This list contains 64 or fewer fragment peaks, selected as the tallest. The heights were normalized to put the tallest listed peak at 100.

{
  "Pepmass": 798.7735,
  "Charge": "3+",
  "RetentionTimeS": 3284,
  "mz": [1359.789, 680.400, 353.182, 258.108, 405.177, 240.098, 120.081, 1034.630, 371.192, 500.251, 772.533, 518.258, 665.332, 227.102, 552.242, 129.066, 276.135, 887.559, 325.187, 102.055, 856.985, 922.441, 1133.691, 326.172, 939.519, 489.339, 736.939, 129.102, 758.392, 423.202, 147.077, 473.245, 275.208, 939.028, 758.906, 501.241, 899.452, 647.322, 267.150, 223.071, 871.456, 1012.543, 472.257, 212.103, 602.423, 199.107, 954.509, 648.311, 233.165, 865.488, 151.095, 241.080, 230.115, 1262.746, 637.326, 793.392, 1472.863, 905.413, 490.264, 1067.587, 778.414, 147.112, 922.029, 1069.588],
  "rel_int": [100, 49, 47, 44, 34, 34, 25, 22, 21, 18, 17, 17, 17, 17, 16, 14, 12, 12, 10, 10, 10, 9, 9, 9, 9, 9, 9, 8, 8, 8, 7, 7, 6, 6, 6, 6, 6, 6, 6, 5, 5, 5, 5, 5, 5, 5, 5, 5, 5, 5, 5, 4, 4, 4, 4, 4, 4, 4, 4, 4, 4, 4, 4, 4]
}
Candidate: EQLFFQEIPEVFDGLITIKK, confident
Mods: none; Calculated monoisotopic mass: 2393.2882 Da; Precursor error: +4.3 ppm; Intensity explained: 84%; Bond coverage: 16 of 19; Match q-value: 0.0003; From protein: Transcription termination/antitermination protein NusA (nusA, F0RCH8); Specificity: one end was not made by the enzyme; Residues the ladder does not order: E1-Q2, G14-L15, T17-I18
Ions assigned:
- 1359.789: y12
- 680.400: y12 2+
- 353.182: b3-H2O
- 258.108: b2
- 405.177: internal FQE
- 240.098: b2-H2O
- 120.081: imm F
- 1034.630: y9
- 371.192: b3
- 500.251: b4-H2O
- 772.533: y7
- 518.258: b4
- 665.332: b5
- 227.102: internal PE
- 552.242: internal FFQE
- 276.135: internal FQ
- 887.559: y8
- 102.055: a1
- 856.985: y15-NH3 2+
- 922.441: b7
- 1133.691: y10
- 326.172: internal PEV
- 489.339: y4
- 736.939: y13 2+
- 129.102: y1-H2O
- 423.202: internal FFQ
- 275.208: y2
- 939.028: y16 2+
- 501.241: b4-NH3
- 647.322: b5-H2O
- 1012.543: y17 2+
- 602.423: y5
- 199.107: internal PE-CO
- 648.311: b5-NH3
- 865.488: y15 2+
- 241.080: b2-NH3
- 230.115: a2
- 1262.746: y11
- 793.392: b6
- 1472.863: y13
- 905.413: b7-NH3
- 490.264: a4
- 147.112: y1

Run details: The study covers Cellulophaga lytica and Pseudosulfitobacter pseudonitzschiae. Sample details: material: cells from agar colonies; medium: RMAR agar (1.2% agar). Enzyme: trypsin. The mass spectrometer used was Orbitrap Exploris 480, with HCD as the fragmentation method.